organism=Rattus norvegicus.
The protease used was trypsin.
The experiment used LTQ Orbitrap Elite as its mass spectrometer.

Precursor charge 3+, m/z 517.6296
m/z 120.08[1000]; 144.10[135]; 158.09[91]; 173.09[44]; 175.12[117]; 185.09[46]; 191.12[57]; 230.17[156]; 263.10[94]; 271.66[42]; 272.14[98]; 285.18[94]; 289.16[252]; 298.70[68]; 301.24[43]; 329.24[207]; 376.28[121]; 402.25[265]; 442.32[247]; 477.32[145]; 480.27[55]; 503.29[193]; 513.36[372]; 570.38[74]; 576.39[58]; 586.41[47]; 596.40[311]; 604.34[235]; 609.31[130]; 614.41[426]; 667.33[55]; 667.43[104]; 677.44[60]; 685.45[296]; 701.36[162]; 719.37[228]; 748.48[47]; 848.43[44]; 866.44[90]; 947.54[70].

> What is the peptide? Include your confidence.
(tmt)-VLATAFDTTLGGR, 99%

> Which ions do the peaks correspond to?
imm F = 120.08, b4 = 614.41, b3 = 513.36, b4-18 = 596.40, b5 = 685.45, y4 = 402.25, y3 = 289.16, b2 = 442.32, y6 = 604.34, y7 = 719.37, b1 = 329.24, y5 = 503.29, y7-18 = 701.36, intact tag = 230.17, y1 = 175.12, b5-18 = 667.43, y3-17 = 272.14, int(FD) = 263.10, y1-17 = 158.09, y8 = 866.44, b7 = 947.54, a4 = 586.41, y8-18 = 848.43, int(AT) = 173.09, a1 = 301.24

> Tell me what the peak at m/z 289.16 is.
The peak at m/z 289.16 is assigned to y3, which represents the last 3 residues (GGR), charge 1+.

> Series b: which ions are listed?
b1, b2, b3, b4, b5 and b7.

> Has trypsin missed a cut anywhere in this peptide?
There are none.